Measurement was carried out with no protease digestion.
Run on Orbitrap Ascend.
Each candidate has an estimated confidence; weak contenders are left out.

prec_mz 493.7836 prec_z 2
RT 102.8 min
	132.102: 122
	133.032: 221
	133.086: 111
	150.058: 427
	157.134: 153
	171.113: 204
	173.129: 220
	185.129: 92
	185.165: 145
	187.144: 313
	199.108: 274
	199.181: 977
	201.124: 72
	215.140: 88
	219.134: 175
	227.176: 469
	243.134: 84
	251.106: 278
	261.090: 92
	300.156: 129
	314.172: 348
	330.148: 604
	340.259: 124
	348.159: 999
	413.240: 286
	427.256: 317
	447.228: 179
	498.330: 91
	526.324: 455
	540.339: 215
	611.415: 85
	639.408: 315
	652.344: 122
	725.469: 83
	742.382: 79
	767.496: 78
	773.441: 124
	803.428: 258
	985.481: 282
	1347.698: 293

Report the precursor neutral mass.
985.553 Da = 2 × (m/z − 1.00728).

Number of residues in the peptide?
Its length is 9 residues.

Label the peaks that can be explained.
y1 +M at 150.058; y2 +T at 251.106; y3 +P at 348.159; y4 +V at 447.228; b2 +IL at 227.176; b3 +L at 340.259; b5 +AE at 540.339; b6 +V at 639.408; y3-H2O at 330.148; y7-H2O at 742.382; a2 at 199.181; a6 at 611.415; internal-LA-CO at 157.134; internal-PT-CO at 171.113; internal-LA at 185.129; internal-PT at 199.108; internal-AEV at 300.156; internal-LAE at 314.172; internal-LAEV at 413.240; internal-LLAE at 427.256

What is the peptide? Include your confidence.
ILLAEVPTM
Reliability: very strong
Runners-up: none in contention

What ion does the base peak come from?
m/z 348.159 is labelled y3, which refers to the last 3 residues (PTM), charge 1+.